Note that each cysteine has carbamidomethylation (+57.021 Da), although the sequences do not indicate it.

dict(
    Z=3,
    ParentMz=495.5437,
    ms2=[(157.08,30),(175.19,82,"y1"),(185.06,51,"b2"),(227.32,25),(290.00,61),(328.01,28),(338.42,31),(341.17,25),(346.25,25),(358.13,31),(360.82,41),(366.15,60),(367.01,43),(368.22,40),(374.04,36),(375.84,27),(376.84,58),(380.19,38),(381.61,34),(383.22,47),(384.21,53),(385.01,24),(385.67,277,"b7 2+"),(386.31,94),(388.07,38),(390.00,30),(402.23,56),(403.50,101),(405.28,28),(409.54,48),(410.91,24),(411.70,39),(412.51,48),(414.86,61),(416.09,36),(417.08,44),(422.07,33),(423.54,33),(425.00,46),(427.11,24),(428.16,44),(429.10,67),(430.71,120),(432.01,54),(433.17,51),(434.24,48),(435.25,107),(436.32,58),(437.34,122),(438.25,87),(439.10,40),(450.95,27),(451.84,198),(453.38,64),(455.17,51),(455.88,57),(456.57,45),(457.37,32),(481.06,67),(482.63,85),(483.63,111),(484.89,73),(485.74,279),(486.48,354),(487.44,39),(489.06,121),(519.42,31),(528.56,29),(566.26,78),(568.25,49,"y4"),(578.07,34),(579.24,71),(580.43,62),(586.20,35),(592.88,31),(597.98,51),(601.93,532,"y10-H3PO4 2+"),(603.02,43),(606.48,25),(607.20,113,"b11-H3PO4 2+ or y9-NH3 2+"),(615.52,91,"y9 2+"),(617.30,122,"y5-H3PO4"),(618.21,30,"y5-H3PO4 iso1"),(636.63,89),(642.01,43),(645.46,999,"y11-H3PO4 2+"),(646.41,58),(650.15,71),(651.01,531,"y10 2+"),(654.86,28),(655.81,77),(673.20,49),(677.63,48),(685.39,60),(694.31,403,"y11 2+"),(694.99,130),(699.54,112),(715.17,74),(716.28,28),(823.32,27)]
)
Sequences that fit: {"PSANREDFS[+79.9663]PER": 0.99}
Formula: C58H90N19O25P
Error: -0.0 ppm
Explained intensity: 38%
Protein match: E3 ubiquitin-protein ligase RBBP6 (Rbbp6, P97868)
Position in protein: 854-865
Precursor neutral mass: 1483.609 Da

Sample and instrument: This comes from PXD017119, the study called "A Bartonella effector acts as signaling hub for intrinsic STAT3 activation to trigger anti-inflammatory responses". Species of origin: Mus musculus. Sample details: strain: JAWS II; extract: TiO2 phosphopeptide enrichment. The data come from LTQ Orbitrap Elite. Fragment m/z values are accurate only to about 0.5.